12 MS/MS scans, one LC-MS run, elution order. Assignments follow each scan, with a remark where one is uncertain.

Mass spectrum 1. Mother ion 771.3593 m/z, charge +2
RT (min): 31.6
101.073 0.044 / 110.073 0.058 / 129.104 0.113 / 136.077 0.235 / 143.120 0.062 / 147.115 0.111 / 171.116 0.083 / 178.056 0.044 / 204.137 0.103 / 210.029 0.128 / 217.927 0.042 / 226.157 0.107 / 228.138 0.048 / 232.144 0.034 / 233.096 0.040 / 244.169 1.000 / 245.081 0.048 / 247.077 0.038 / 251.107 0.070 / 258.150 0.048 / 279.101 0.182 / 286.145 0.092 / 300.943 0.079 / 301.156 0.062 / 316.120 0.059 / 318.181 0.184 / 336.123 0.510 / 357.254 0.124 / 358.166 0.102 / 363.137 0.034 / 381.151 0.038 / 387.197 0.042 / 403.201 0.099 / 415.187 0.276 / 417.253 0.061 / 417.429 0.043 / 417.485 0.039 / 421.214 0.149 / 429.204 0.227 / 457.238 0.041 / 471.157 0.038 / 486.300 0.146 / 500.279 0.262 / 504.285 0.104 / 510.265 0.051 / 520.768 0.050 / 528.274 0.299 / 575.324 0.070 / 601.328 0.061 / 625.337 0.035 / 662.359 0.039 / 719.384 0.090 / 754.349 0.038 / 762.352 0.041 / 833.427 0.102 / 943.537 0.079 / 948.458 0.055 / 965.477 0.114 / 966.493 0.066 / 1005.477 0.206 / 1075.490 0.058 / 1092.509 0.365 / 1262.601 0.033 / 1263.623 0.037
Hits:
  YDGLSGDNGSASVNGK with an M+1 precursor, probability 0.99
PTMs: none
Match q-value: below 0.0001
Assigned peaks: 129.104 is y1-H2O; 136.077 is immonium Y; 147.115 is y1; 204.137 is y2; 251.107 is a2; 258.150 is GLS internal; 279.101 is b2; 286.145 is DGL internal; 301.156 is y3-NH3; 318.181 is y3; 336.123 is b3; 417.253 is y4; 504.285 is y5; 575.324 is y6; 662.359 is y7; 719.384 is y8; 762.352 is precursor-NH3++; 833.427 is y9; 948.458 is y10; 1005.477 is y11; 1075.490 is y12-NH3; 1092.509 is y12

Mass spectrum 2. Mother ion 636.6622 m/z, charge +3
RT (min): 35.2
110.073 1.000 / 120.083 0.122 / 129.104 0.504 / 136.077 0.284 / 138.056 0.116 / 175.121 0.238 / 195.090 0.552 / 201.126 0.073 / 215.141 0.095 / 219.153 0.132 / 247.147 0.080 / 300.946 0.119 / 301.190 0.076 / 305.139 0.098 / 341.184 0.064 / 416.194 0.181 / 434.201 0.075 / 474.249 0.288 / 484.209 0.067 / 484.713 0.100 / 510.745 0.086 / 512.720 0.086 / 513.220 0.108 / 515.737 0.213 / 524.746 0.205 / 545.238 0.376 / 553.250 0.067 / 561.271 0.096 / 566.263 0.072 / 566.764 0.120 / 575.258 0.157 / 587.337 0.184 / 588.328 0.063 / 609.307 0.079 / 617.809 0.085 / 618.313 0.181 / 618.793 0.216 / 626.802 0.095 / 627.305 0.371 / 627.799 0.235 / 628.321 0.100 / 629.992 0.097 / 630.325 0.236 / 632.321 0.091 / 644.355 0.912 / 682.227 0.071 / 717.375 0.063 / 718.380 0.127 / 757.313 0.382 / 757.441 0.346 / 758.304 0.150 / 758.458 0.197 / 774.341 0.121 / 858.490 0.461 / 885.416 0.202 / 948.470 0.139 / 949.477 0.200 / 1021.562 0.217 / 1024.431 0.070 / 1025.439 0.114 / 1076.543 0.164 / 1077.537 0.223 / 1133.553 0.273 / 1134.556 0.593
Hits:
  SRGDEPDKYTIGIGQNR with an M+2 precursor, probability 0.99
PTMs: none
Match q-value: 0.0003
Protein: Hydroxymethylglutaryl-CoA synthase (KII88_06345, A0AB35G0E6)
Protein positions: 25-41
Assigned peaks: 136.077 is immonium Y; 175.121 is y1; 341.184 is PDK internal; 416.194 is b4; 474.249 is y4; 515.737 is b9-H2O++; 524.746 is b9++; 545.238 is b5; 566.263 is b10-H2O++; 566.764 is b10-H2O++ M+1; 587.337 is y5; 629.992 is precursor-H2O+++; 630.325 is precursor-H2O+++ M+1; 644.355 is y6; 757.441 is y7; 858.490 is y8; 885.416 is b8; 1021.562 is y9

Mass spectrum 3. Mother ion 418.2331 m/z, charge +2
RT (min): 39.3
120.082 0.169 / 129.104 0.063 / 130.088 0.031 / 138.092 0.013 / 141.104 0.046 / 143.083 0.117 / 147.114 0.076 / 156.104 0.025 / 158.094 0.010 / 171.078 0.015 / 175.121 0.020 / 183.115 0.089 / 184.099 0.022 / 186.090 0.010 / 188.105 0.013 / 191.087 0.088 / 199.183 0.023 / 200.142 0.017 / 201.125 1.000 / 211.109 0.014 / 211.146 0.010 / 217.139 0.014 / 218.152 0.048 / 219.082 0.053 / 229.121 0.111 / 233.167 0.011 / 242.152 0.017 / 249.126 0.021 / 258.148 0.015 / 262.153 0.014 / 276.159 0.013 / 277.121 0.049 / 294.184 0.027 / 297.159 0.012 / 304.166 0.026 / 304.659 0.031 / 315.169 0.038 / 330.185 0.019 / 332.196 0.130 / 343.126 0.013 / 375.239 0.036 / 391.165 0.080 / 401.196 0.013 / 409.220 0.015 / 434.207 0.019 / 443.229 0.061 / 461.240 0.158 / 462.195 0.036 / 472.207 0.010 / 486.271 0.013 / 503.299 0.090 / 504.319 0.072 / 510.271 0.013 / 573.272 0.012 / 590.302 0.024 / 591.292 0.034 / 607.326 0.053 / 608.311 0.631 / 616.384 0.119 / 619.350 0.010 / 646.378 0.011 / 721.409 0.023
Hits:
  NTDPLFK with an M+1 precursor, probability 0.45
  LNPTSFR with an M+1 precursor, probability 0.25
The fragments do not clearly separate these candidates.
Assigned peaks under the best match: 120.082 is immonium F; 129.104 is y1-H2O; 130.088 is y1-NH3; 147.114 is y1; 188.105 is a2; 294.184 is y2; 504.319 is y4; 619.350 is y5

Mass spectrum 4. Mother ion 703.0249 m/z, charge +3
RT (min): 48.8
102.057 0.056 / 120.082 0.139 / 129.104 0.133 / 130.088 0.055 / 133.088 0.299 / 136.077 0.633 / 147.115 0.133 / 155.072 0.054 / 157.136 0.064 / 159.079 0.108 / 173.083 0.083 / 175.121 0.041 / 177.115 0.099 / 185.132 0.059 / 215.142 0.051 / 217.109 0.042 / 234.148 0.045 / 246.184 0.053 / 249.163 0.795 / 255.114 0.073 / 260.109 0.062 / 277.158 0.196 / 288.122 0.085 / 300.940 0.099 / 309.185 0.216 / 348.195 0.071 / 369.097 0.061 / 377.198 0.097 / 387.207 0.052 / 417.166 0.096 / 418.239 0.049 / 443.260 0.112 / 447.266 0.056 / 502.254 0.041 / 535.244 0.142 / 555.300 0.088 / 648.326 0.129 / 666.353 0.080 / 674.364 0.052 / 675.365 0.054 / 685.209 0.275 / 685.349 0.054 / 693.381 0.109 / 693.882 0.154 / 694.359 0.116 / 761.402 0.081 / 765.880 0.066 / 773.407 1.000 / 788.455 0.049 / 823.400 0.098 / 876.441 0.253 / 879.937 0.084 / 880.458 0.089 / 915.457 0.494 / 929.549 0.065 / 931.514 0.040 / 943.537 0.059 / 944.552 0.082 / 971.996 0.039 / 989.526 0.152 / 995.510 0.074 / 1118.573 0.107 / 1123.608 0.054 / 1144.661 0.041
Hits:
  YIALDDEYKDTIYEQVK with an M+1 precursor, probability 0.99
PTMs: none
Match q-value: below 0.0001
Assigned peaks: 102.057 is immonium E; 129.104 is y1-H2O; 130.088 is y1-NH3; 136.077 is immonium Y; 147.115 is y1; 246.184 is y2; 249.163 is a2; 277.158 is b2; 348.195 is b3; 666.353 is y5; 765.880 is y12++; 823.400 is y13++; 879.937 is y14++; 915.457 is y15++; 971.996 is y16++; 995.510 is y8; 1123.608 is y9

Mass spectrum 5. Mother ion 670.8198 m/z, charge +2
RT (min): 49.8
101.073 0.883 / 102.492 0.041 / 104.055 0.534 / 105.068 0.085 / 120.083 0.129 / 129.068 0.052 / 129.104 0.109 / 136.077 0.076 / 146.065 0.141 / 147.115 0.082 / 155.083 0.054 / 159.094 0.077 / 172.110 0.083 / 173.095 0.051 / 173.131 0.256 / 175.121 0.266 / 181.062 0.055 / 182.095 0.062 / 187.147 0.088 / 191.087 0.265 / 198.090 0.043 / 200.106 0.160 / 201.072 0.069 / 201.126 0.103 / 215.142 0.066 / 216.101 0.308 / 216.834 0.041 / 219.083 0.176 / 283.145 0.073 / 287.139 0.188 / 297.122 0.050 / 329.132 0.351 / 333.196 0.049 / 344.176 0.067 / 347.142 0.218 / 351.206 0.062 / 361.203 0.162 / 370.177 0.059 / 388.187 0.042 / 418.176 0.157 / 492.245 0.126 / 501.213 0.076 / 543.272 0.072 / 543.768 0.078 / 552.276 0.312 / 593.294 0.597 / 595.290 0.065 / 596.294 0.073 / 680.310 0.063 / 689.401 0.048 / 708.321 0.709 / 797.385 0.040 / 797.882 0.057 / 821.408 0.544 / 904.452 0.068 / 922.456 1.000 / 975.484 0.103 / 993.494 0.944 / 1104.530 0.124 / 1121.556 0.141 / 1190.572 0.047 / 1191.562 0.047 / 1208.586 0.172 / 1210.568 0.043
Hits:
  MSQATLDTMWR with an M+1 precursor, probability 0.99
PTMs: none
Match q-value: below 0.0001
Assigned peaks: 101.073 is immonium Q; 104.055 is immonium M; 155.083 is AT-H2O internal; 159.094 is immonium W; 172.110 is QA-CO internal; 173.095 is AT internal; 175.121 is y1; 187.147 is TL-CO internal; 191.087 is a2; 198.090 is SQ-H2O internal; 200.106 is QA internal; 201.072 is b2-H2O; 215.142 is TL internal; 216.101 is SQ internal; 219.083 is b2; 287.139 is SQA internal; 329.132 is b3-H2O; 344.176 is y2-NH3; 347.142 is b3; 361.203 is y2; 388.187 is SQAT internal; 418.176 is b4; 492.245 is y3; 552.276 is y9-H2O++; 593.294 is y4; 708.321 is y5; 821.408 is y6; 904.452 is y7-H2O; 922.456 is y7; 975.484 is y8-H2O; 993.494 is y8; 1104.530 is y9-NH3; 1121.556 is y9; 1190.572 is y10-H2O; 1191.562 is y10-NH3; 1208.586 is y10

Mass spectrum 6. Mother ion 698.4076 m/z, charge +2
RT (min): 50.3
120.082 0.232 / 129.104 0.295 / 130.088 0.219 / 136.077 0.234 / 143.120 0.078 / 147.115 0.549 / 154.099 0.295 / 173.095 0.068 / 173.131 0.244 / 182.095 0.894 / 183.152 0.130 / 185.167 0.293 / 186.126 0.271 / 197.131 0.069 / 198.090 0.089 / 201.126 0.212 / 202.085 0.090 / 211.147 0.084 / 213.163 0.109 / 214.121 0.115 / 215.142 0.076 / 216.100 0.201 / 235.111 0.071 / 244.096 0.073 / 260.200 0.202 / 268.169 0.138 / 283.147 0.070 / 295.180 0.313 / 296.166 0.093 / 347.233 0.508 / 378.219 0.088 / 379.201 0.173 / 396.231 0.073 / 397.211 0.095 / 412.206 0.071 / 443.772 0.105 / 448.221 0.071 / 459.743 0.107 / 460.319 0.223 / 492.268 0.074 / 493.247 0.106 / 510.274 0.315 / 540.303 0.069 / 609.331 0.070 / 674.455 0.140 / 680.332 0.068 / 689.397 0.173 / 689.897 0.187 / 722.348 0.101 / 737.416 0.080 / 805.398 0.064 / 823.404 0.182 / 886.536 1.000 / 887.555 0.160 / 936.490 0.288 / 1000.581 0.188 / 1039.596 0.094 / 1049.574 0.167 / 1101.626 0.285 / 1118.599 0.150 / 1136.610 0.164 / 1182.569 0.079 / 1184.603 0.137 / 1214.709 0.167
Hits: unassigned

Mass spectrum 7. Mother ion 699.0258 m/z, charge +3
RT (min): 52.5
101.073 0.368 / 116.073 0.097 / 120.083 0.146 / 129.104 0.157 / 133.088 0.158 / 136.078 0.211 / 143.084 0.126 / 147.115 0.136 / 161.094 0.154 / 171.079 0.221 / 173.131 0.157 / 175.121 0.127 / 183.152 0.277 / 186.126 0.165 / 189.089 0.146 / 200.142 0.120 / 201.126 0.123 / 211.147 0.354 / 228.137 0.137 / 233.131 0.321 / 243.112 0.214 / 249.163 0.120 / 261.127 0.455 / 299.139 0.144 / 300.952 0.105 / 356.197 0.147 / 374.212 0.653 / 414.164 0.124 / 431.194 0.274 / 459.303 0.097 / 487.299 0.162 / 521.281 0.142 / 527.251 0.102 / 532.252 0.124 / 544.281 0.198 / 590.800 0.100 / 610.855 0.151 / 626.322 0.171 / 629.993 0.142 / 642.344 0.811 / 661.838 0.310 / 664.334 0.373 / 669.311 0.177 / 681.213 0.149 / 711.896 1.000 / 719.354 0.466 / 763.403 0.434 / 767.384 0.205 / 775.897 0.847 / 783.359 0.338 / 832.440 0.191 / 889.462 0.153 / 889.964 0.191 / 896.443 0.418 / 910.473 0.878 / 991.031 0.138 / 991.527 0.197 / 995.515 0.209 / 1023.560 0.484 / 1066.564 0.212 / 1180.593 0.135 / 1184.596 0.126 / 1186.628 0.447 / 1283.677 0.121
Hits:
  STQNILDAANAVINHNNER with an M+1 precursor, probability 0.99
PTMs: none
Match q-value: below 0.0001
Assigned peaks: 101.073 is immonium Q; 161.094 is a2; 171.079 is b2-H2O; 175.121 is y1; 189.089 is b2; 299.139 is b3-H2O; 356.197 is QNI internal; 414.164 is b4-NH3; 431.194 is b4; 527.251 is b5-NH3; 532.252 is y4; 544.281 is b5; 590.800 is y10++; 626.322 is y11++; 661.838 is y12++; 669.311 is y5; 719.354 is y13++; 767.384 is y14-NH3++; 775.897 is y14++; 783.359 is y6; 832.440 is y15++; 889.462 is y16++; 889.964 is y16++ M+1; 896.443 is y7; 995.515 is y8; 1180.593 is y10

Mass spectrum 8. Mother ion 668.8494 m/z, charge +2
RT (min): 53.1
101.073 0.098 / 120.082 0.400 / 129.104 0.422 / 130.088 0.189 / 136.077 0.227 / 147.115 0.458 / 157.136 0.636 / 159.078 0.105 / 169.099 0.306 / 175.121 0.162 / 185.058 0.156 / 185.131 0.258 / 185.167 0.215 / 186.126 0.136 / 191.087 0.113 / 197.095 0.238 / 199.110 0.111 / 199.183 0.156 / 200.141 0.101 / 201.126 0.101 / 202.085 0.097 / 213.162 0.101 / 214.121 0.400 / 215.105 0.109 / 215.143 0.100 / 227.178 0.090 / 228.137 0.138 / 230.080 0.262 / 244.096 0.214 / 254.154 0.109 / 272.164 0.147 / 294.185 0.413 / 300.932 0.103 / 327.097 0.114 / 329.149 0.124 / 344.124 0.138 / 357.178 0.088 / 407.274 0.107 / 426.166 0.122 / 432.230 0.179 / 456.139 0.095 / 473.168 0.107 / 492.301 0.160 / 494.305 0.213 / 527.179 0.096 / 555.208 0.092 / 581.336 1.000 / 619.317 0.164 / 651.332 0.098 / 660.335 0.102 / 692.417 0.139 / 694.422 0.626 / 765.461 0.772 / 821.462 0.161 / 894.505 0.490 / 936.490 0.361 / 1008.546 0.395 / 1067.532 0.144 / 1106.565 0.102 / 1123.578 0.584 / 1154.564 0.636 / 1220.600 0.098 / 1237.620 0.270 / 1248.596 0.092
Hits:
  VNN[Deamidated]NEAISSLFK, probability 0.99
PTMs: deamidation on N3
Mass error: +12.9 ppm
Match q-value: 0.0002
Assigned peaks: 120.082 is immonium F; 129.104 is y1-H2O; 130.088 is y1-NH3; 147.115 is y1; 157.136 is AI-CO internal; 185.131 is AI internal; 186.126 is a2; 197.095 is b2-NH3; 201.126 is IS internal; 202.085 is NN[Deamidated]-CO internal; 214.121 is b2; 230.080 is NN[Deamidated] internal; 244.096 is NE internal; 254.154 is AIS-H2O internal; 272.164 is AIS internal; 294.185 is y2; 329.149 is b3; 344.124 is NN[Deamidated]N internal; 407.274 is y3; 426.166 is b4-NH3; 473.168 is NN[Deamidated]NE internal; 494.305 is y4; 555.208 is b5-NH3; 581.336 is y5; 619.317 is y11++; 660.335 is precursor-NH3++; 694.422 is y6; 765.461 is y7; 894.505 is y8; 1008.546 is y9; 1123.578 is y10; 1220.600 is y11-NH3; 1237.620 is y11

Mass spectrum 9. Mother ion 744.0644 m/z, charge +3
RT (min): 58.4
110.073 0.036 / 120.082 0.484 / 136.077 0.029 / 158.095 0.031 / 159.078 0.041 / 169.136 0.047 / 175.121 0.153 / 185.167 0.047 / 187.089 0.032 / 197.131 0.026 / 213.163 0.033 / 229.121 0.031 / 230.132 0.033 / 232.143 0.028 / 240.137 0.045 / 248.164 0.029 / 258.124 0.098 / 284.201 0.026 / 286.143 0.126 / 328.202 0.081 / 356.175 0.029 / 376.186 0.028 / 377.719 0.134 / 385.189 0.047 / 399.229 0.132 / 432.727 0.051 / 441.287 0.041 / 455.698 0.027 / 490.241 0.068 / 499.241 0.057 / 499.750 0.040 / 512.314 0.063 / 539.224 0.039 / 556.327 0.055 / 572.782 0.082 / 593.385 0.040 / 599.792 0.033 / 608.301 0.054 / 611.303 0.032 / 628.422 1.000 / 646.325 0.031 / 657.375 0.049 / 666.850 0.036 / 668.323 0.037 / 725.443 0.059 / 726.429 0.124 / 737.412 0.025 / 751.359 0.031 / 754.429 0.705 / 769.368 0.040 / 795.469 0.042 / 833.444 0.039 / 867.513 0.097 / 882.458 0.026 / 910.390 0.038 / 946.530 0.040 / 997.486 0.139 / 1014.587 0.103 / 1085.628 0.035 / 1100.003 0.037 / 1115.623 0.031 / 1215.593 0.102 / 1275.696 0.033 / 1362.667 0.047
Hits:
  HFAPSAGTIDFAFLPTGGPGIR with an M+1 precursor, probability 0.99
PTMs: none
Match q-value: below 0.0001
Assigned peaks: 110.073 is immonium H; 120.082 is immonium F; 158.095 is y1-NH3; 159.078 is SA internal; 175.121 is y1; 229.121 is ID internal; 328.202 is y3-NH3; 356.175 is b3; 376.186 is b8-H2O++; 377.719 is y8++; 385.189 is b8++; 432.727 is b9-H2O++; 490.241 is b10-H2O++; 556.327 is y6; 572.782 is b11++; 608.301 is b12++; 611.303 is b6; 657.375 is y7; 668.323 is b7; 751.359 is b8-H2O; 754.429 is y8; 769.368 is b8; 867.513 is y9; 882.458 is b9; 997.486 is b10; 1014.587 is y10; 1085.628 is y11; 1215.593 is b12; 1362.667 is b13

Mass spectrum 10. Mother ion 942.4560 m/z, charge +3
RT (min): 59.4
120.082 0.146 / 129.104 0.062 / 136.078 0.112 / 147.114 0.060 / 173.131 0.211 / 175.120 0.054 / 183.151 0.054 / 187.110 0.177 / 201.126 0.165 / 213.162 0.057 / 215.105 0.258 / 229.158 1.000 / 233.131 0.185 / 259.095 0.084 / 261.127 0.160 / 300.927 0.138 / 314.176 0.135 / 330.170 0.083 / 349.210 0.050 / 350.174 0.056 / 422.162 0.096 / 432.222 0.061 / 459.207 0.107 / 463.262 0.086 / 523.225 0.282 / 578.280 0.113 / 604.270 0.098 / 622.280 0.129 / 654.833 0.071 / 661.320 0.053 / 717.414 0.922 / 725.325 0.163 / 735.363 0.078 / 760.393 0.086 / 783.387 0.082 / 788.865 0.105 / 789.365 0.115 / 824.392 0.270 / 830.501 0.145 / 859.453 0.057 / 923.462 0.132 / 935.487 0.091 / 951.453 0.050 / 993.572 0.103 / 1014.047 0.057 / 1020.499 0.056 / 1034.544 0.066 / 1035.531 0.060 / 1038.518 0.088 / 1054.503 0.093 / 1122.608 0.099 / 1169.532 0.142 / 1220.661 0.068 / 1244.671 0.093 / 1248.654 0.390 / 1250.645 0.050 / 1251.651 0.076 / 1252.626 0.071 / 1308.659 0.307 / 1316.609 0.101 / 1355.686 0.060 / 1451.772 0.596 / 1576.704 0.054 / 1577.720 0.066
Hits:
  DVVFANHPGTPLPYFDMVVM[Oxidation]NDTTK with an M+1 precursor, probability 0.99
PTMs: oxidation on M20
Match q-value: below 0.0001
Protein: Uncharacterized protein (KII88_00085, A0AB35FX47)
Protein positions: 167-191
Assigned peaks: 120.082 is immonium F; 129.104 is y1-H2O; 136.078 is immonium Y; 147.114 is y1; 187.110 is a2; 215.105 is b2; 314.176 is b3; 349.210 is y3; 523.225 is PYFD internal; 578.280 is y5; 661.320 is y6-CH4SO; 725.325 is y6; 760.393 is y7-CH4SO; 783.387 is b7; 788.865 is y13++; 789.365 is y13++ M+1; 824.392 is y7; 923.462 is y8; 951.453 is b17++; 1020.499 is b10-H2O; 1038.518 is b10; 1054.503 is y9; 1169.532 is y10; 1220.661 is a12; 1248.654 is b12; 1316.609 is y11; 1576.704 is y13; 1577.720 is y13 M+1

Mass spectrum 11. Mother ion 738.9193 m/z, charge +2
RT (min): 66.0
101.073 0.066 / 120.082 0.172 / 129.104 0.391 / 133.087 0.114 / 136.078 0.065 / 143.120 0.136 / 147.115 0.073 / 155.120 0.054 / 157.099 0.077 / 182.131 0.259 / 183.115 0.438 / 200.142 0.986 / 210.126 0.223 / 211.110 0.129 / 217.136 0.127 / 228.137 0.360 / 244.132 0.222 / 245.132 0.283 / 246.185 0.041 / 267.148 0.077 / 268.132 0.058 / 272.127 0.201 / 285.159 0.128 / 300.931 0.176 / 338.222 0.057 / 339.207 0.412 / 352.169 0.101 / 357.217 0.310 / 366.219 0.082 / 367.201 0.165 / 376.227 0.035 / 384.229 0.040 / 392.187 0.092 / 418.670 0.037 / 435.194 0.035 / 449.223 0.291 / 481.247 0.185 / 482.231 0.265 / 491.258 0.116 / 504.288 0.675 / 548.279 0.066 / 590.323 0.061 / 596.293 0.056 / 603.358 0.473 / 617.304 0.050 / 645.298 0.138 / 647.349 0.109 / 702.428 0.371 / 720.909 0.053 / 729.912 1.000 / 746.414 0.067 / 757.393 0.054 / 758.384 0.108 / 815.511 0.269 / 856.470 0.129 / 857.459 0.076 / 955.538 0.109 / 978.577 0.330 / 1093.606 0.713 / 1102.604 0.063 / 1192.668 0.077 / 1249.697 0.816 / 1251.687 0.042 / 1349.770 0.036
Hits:
  QVGVDYLVVFLN[Ammonia-loss]K, probability 0.75
Assigned peaks: 101.073 is a1; 120.082 is immonium F; 129.104 is y1-H2O; 136.078 is immonium Y; 147.115 is y1; 157.099 is VG internal; 200.142 is a2; 210.126 is b2-H2O; 211.110 is b2-NH3; 228.137 is b2; 244.132 is y2; 267.148 is b3-H2O; 268.132 is b3-NH3; 272.127 is GVD internal; 285.159 is b3; 339.207 is y3-H2O; 357.217 is y3; 366.219 is b4-H2O; 367.201 is b4-NH3; 376.227 is YLV internal; 384.229 is b4; 392.187 is DYL internal; 435.194 is GVDY internal; 481.247 is b5-H2O; 482.231 is b5-NH3; 491.258 is VDYL internal; 504.288 is y4; 603.358 is y5; 645.298 is b6-NH3; 702.428 is y6; 729.912 is precursor-H2O++; 757.393 is b7-H2O; 758.384 is b7-NH3; 815.511 is y7; 856.470 is b8-H2O; 955.538 is b9-H2O; 978.577 is y8; 1093.606 is y9; 1102.604 is b10-H2O; 1192.668 is y10; 1249.697 is y11

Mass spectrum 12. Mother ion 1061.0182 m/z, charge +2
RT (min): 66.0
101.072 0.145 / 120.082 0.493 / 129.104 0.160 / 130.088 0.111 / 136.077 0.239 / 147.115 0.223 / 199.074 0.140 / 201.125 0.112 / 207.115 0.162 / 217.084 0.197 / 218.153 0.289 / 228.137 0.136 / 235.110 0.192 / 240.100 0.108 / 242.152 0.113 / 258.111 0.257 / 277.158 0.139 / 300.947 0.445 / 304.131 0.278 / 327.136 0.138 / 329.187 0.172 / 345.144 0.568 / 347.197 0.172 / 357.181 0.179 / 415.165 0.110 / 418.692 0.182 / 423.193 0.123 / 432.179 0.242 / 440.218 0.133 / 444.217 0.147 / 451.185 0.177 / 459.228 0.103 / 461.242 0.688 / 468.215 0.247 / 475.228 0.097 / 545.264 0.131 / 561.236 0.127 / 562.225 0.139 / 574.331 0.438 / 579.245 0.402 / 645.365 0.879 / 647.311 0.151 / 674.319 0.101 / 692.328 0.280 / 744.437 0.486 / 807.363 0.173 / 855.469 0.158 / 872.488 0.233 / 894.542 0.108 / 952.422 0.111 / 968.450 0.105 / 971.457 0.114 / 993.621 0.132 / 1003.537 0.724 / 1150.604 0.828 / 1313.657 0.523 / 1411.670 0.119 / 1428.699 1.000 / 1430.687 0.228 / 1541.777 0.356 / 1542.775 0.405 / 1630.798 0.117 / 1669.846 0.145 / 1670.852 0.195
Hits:
  FSSEQIDYFMQVALNEAK with an M+1 precursor, probability 0.99
PTMs: none
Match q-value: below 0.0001
Assigned peaks: 101.072 is immonium Q; 120.082 is immonium F; 129.104 is y1-H2O; 130.088 is y1-NH3; 136.077 is immonium Y; 147.115 is y1; 199.074 is SE-H2O internal; 201.125 is y2-NH3; 207.115 is a2; 217.084 is SE internal; 218.153 is y2; 228.137 is QV internal; 235.110 is b2; 240.100 is EQ-H2O internal; 242.152 is QI internal; 258.111 is EQ internal; 304.131 is b3-H2O; 327.136 is SEQ-H2O internal; 329.187 is y3-H2O; 345.144 is SEQ internal; 347.197 is y3; 357.181 is QID internal; 423.193 is a4; 432.179 is SSEQ internal; 444.217 is y4-NH3; 451.185 is b4; 461.242 is y4; 561.236 is b5-H2O; 562.225 is b5-NH3; 574.331 is y5; 579.245 is b5; 645.365 is y6; 674.319 is b6-H2O; 692.328 is b6; 744.437 is y7; 807.363 is b7; 855.469 is y8-NH3; 872.488 is y8; 952.422 is b8-H2O; 1003.537 is y9; 1150.604 is y10; 1313.657 is y11; 1411.670 is y12-NH3; 1428.699 is y12; 1541.777 is y13; 1542.775 is y13 M+1; 1669.846 is y14; 1670.852 is y14 M+1

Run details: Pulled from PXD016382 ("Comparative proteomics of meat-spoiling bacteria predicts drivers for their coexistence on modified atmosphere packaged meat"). Sample conditions: material: bacterial cells; medium: meat simulation medium; time: exponential growth phase. The peptides come from proteins digested with trypsin. The mass spectrometer used was Q Exactive HF-X, with HCD as the fragmentation method.